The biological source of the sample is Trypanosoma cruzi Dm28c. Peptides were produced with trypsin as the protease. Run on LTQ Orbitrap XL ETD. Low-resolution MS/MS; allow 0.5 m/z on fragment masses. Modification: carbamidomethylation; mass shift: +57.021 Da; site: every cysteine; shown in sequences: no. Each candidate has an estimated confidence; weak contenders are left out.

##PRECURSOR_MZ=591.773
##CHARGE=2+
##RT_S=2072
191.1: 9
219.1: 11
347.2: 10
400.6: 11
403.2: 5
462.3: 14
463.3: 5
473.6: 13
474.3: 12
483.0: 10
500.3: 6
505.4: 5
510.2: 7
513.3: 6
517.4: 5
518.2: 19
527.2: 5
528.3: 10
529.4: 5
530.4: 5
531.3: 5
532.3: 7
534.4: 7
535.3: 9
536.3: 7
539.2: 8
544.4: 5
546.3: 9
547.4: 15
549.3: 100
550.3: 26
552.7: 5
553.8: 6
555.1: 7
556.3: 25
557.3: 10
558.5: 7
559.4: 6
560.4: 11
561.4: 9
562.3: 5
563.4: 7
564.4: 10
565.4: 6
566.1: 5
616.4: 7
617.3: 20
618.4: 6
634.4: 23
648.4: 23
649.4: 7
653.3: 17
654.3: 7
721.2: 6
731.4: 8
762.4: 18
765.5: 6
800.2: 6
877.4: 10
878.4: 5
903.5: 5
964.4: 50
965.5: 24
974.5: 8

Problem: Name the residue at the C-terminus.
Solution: Arginine, symbol R.

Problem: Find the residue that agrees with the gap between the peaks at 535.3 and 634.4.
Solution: Peak-to-peak difference 99.1; matches valine (V), residue mass 99.1.

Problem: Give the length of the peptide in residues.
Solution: 11 residues long.

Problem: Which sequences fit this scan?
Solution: AFSDNVSDATR (prob. 0.99)

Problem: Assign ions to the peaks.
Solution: 347.2 -> y3; 462.3 -> y4; 549.3 -> y5; 648.4 -> y6; 762.4 -> y7; 877.4 -> y8; 964.4 -> y9; 483.0 -> y9++; 556.3 -> y10++; 219.1 -> b2; 535.3 -> b5; 634.4 -> b6; 532.3 -> y5-NH3; 547.4 -> y10-H2O++; 403.2 -> b4-H2O; 518.2 -> b5-NH3; 616.4 -> b6-H2O; 617.3 -> b6-NH3; 191.1 -> a2; 463.3 -> y4 iso1; 550.3 -> y5 iso1; 618.4 -> b6-NH3 iso1; 649.4 -> y6 iso1; 878.4 -> y8 iso1; 965.5 -> y9 iso1

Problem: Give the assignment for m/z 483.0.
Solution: Peak at m/z 483.0, assigned y9++: the last 9 residues (SDNVSDATR), charge 2+.